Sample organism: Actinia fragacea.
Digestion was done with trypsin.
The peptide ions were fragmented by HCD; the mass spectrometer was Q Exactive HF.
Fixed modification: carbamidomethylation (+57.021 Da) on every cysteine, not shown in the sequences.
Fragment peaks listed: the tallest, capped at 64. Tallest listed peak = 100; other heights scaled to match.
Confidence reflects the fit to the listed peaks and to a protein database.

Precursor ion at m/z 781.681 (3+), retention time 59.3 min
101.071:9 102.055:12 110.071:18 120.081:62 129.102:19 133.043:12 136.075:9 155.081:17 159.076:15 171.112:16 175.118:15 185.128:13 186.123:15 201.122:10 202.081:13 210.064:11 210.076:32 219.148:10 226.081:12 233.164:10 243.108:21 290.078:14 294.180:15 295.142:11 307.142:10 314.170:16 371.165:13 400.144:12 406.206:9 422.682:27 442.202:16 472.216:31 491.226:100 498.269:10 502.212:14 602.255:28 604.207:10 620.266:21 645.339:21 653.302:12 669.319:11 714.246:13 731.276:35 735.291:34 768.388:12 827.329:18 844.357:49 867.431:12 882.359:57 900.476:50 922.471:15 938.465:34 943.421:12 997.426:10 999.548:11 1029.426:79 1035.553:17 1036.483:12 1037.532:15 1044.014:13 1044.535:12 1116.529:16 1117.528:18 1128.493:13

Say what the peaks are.
immonium Q	101.07
immonium E	102.06
immonium F	120.08
y1-H2O	129.10
immonium C(cam)	133.04
internal AS	159.08
internal VA	171.11
internal SN	202.08
b2-NH3	226.08
b2	243.11
internal CE	290.08
internal FF	295.14
y2	307.14
b3	371.17
b4	442.20
y4	491.23
y5-H2O	602.26
y5	620.27
b6-NH3	714.25
b6	731.28
y6	735.29
b7-NH3	827.33
b7	844.36
y7	882.36
b8	943.42
b9-NH3	997.43
y8	1029.43
y9	1128.49

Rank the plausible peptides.
NQQACEIVASNVFFDEPSCK
Est. probability: 0.99

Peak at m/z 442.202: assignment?
Assignment for m/z 442.202: b4, i.e. the first 4 residues (NQQA), charge 1+.

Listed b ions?
b2, b3, b4, b6, b7 and b8.

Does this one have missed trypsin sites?
Count: 0.

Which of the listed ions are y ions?
y2, y4, y5, y6, y7, y8 and y9.